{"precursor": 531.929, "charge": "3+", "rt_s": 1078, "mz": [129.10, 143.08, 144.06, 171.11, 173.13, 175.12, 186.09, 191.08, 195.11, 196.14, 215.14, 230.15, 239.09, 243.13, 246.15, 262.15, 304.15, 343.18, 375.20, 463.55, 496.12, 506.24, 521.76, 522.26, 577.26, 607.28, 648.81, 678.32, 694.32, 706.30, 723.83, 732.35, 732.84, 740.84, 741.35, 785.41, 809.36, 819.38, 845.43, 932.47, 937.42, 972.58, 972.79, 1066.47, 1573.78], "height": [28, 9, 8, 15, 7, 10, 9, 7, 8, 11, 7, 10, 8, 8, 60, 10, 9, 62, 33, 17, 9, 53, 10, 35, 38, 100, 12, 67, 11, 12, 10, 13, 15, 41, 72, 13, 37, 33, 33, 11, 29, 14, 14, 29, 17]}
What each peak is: 175.12 -> y(1) | 246.15 -> y(2) | 375.20 -> y(3) | 506.24 -> y(4) | 607.28 -> y(5) | 304.15 -> y(5)^2 | 678.32 -> y(6) | 809.36 -> y(7) | 937.42 -> y(8) | 1066.47 -> y(9) | 740.84 -> y(13)^2 | 171.11 -> b(2) | 785.41 -> b(7) | 186.09 -> internal-GQ | 230.15 -> internal-TK | 741.35 -> y(13)^2 13C
Likeliest peptide: LGQTKEQMATMEAR [0.99]
Elemental formula: C64H112N20O23S2 | Calculated monoisotopic mass: 1592.7651 Da | Intensity explained: 55% | Bond coverage: 11 of 13 | Residues whose order the peaks leave open: Q3-K5

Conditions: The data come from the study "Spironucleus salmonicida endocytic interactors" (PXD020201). The sample derives from Spironucleus salmonicida. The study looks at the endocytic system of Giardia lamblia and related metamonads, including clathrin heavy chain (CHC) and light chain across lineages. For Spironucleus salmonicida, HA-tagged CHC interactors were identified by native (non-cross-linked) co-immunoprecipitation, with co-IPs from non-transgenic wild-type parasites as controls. The sample: extract: native anti-HA co-immunoprecipitation eluate. For digestion, trypsin was used. The instrument was Orbitrap Fusion Lumos.